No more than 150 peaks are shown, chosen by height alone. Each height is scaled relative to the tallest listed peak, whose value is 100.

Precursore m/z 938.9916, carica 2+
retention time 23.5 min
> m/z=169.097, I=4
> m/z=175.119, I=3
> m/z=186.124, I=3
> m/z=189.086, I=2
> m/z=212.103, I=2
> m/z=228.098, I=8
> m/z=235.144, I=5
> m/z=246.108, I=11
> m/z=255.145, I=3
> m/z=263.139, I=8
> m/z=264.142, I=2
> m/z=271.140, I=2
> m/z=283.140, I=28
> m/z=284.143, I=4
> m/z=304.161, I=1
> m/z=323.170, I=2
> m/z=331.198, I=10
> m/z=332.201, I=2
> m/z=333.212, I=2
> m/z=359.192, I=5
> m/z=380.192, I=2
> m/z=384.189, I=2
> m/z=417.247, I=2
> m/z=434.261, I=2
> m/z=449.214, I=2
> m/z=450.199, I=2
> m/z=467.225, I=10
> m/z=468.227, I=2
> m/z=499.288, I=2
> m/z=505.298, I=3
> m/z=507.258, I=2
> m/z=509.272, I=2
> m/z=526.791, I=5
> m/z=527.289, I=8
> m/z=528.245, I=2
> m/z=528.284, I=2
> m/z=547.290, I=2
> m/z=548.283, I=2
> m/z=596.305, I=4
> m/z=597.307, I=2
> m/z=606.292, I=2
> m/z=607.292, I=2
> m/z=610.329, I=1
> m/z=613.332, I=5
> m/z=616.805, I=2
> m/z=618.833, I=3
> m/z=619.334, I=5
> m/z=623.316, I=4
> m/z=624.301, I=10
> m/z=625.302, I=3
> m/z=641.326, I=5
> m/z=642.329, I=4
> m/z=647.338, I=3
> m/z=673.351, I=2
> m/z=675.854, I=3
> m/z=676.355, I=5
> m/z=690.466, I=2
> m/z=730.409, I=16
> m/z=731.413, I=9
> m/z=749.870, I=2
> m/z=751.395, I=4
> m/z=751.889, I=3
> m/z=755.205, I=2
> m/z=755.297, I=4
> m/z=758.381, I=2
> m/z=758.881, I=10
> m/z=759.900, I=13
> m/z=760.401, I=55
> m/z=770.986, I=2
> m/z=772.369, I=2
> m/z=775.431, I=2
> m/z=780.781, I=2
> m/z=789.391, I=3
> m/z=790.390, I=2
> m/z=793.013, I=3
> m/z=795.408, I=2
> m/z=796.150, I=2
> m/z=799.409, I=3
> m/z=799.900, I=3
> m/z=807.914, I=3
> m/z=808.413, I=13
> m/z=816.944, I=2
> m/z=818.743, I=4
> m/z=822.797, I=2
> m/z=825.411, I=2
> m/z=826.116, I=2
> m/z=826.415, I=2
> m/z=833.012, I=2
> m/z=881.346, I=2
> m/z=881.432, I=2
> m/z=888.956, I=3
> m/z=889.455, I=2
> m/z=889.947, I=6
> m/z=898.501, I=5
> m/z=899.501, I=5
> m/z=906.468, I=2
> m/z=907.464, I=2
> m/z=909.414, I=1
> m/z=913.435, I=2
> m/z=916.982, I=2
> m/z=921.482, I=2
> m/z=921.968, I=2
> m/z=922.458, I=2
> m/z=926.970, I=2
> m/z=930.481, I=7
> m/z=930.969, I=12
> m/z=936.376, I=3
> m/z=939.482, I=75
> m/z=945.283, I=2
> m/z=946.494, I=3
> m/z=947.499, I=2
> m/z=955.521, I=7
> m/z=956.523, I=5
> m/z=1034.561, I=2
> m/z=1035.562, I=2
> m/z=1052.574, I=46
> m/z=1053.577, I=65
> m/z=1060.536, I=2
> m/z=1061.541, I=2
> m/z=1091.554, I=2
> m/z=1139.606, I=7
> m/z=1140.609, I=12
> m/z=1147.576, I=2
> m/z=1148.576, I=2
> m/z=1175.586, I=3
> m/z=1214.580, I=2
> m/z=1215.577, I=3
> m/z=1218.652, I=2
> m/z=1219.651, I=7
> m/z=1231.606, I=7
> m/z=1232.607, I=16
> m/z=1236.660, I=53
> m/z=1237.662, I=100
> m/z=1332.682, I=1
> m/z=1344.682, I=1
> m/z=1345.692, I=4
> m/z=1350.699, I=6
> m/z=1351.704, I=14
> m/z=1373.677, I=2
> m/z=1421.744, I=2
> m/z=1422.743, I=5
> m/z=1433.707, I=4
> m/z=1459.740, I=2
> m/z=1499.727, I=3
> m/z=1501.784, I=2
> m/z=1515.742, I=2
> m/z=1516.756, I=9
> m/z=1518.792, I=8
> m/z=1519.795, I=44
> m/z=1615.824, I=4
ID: TSGLPANPSPGPAPQATSVK
Estimated probability: 0.99
PTMs: none | Theoretical neutral mass: 1875.9690 Da | Share of listed intensity explained: 35% | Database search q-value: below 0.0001 | Protein match: KAT8 regulatory NSL complex subunit 3 (KANSL3, Q9P2N6) | Protein positions: 765-784 | Organism: Homo sapiens | Measured neutral mass: 1875.969 Da | Order not shown by the fragments: T1-S2, P12-A13, P14-Q15, S18-K20
Assigned peaks:
189.086 → b2
228.098 → b3-H2O
246.108 → b3
283.140 → int. PAN
284.143 → int. PAN isotope
323.170 → int. PGPA
331.198 → a4
332.201 → a4 isotope
333.212 → y3
359.192 → b4
380.192 → int. PANP
434.261 → y4
467.225 → int. PANPS
468.227 → int. PANPS isotope
505.298 → y5
507.258 → int. PSPGPA
509.272 → b6-H2O
526.791 → y11++
548.283 → int. PGPAPQ
613.332 → a7
618.833 → y13++
623.316 → b7-H2O
624.301 → b7-NH3
625.302 → b7-NH3 isotope
641.326 → b7
642.329 → b7 isotope
675.854 → y14++
676.355 → y14++ isotope
730.409 → y7
731.413 → y7 isotope
759.900 → y16++
825.411 → b9
826.415 → b9 isotope
898.501 → y9
899.501 → y9 isotope
922.458 → b10
930.481 → p-NH3++
955.521 → y10
956.523 → y10 isotope
1034.561 → y11-H2O
1035.562 → y11-H2O isotope
1052.574 → y11
1139.606 → y12
1147.576 → b13
1148.576 → b13 isotope
1218.652 → y13-H2O
1236.660 → y13
1332.682 → y14-H2O
1350.699 → y14
1421.744 → y15
1518.792 → y16
Further peaks fit a co-eluting peptide: VYVGNLGNNGNKTELER, charge 2, m/z 938.98; its peaks: y1 175.119, b2 263.139, y2 304.161, y3 417.247, y5 647.338, y6 775.431, y8 946.494, y9 1060.536, y11 1231.606, y12 1344.682, y14 1515.742

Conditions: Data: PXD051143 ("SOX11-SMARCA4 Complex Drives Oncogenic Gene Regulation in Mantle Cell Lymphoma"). The sample comes from Homo sapiens. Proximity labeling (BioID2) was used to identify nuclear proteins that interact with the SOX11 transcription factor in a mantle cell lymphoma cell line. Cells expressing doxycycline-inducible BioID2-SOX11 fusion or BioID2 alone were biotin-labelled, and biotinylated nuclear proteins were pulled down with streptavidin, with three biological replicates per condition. Recorded for this sample: strain: JVM2; material: nuclear protein extract; genotype: BioID2-SOX11 fusion; treatment: doxycycline 0.1 ug/mL and biotin 50 uM; time: 24 h; extract: streptavidin pull-down of biotinylated proteins. Proteins were subjected to digestion with trypsin. The peptide ions were fragmented by HCD; the mass spectrometer was Orbitrap Fusion Lumos.